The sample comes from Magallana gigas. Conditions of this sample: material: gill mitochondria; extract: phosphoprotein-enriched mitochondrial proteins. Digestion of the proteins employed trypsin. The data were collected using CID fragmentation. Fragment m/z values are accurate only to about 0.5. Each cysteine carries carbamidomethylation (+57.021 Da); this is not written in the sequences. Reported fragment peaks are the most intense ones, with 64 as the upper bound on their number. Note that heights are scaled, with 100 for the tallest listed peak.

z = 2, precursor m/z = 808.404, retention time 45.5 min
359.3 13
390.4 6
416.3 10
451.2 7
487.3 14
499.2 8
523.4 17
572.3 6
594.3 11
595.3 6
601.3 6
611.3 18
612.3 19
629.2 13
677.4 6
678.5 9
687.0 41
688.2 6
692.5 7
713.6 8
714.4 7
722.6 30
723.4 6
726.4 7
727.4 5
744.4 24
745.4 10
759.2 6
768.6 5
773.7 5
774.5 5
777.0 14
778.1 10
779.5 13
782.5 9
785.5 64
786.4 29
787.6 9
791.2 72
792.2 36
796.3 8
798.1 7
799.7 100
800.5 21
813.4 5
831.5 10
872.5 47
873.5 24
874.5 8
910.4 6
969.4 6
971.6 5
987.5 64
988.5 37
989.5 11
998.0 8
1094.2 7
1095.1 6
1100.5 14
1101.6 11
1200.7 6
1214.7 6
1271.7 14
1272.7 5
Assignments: none made
Possible peptides: unassigned